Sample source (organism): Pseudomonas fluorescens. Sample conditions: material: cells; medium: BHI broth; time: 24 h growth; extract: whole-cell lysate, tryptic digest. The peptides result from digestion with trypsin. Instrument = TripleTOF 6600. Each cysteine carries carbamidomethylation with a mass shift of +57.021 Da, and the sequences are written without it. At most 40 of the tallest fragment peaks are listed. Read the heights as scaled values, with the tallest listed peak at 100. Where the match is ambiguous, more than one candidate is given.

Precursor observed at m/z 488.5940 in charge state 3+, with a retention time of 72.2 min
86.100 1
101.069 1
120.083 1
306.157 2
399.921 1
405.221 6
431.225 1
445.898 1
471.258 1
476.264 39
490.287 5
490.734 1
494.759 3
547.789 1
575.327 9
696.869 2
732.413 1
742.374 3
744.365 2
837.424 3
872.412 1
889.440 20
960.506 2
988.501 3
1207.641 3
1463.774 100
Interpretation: AGQLEKDFVAVMR
Match confidence: 99%
Mods: none; Monoisotopic mass: 1462.7602 Da; Precursor error: -0.0 ppm; Backbone bonds with an ion: 9 of 12; Precursor neutral mass: 1462.760 Da
Marked peaks:
* 120.083 = immonium F
* 306.157 = y2
* 405.221 = y3
* 476.264 = y4
* 494.759 = b9++
* 547.789 = y9++
* 575.327 = y5
* 696.869 = y12++
* 742.374 = b7
* 837.424 = y7
* 872.412 = b8-NH3
* 889.440 = b8
* 960.506 = a9
* 988.501 = b9
* 1207.641 = y10